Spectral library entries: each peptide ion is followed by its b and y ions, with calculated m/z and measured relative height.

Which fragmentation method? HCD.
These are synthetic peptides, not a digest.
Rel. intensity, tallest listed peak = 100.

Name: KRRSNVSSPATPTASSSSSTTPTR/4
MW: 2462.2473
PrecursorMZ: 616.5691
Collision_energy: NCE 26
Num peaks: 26
175.119 3 y1
187.113 3 y3++
373.219 26 y3
395.555 3 b11+++
427.906 3 b12+++
461.588 10 b13+++
474.267 19 y4
485.267 9 b14+++
505.741 5 y10++
514.278 21 b15+++
541.260 3 y11++
542.305 22 b10++
575.315 29 y5
592.828 100 b11++
640.310 12 y13++
662.347 38 y6
691.879 26 b13++
727.397 55 b14++
749.379 45 y7
770.913 24 b15++
814.429 7 b16++
836.411 40 y8
857.945 7 b17++
923.443 21 y9
1010.475 17 y10
1081.512 5 y11

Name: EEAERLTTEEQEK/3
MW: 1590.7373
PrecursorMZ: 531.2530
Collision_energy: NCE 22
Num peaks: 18
147.113 3 y1
259.092 10 b2
276.155 1 y2
331.653 6 y5++
382.177 28 y6++
404.214 5 y3
415.206 2 b7++
432.701 9 y7++
489.243 2 y8++
533.257 23 y4
567.293 33 y9++
631.815 33 y10++
662.299 38 y5
667.333 100 y11++
731.855 7 y12++
763.347 81 y6
864.395 19 y7
977.479 2 y8

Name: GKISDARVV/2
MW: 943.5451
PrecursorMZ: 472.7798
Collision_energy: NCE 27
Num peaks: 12
186.124 72 b2
299.208 27 b3
364.706 3 b7++
373.256 1 y3
380.222 1 y7++
386.240 3 b4
414.240 7 b8++
444.293 33 y4
501.267 8 b5
559.320 16 y5
646.352 98 y6
759.436 100 y7

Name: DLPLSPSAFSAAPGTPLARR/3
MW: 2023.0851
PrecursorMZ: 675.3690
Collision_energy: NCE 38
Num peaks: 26
175.119 48 y1
229.118 16 b2
306.701 4 y5++
326.171 11 b3
331.220 1 y2
402.257 2 y3
434.262 12 y8++
439.255 3 b4
469.780 5 y9++
505.299 8 y10++
526.287 1 b5
548.815 16 y11++
612.394 6 y5
622.349 21 y12++
623.340 2 b6
657.867 20 y13++
701.383 26 y14++
710.372 3 b7
749.910 100 y15++
793.426 82 y16++
849.968 24 y17++
867.516 15 y8
898.494 30 y18++
938.553 3 y9
1009.590 3 y10
1096.622 4 y11

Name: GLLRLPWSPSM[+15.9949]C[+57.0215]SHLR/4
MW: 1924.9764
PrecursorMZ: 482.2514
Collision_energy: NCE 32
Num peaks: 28
171.113 13 b2
175.119 19 y1
220.653 2 b4++
277.195 3 b5++
284.197 2 b3
288.203 12 y2
325.721 13 b6++
335.153 28 y8+++
336.666 4 y5++
364.164 3 y9+++
410.184 12 y6++
418.761 4 b7++
425.262 10 y3
440.298 20 b4
453.700 28 y7++
462.277 13 b8++
502.226 100 y8++
512.294 17 y4
545.742 35 y9++
548.270 2 y13+++
553.382 23 b5
585.964 12 y14+++
672.325 28 y5
819.360 12 y6
836.514 14 b7
906.392 19 y7
923.546 7 b8
1003.445 7 y8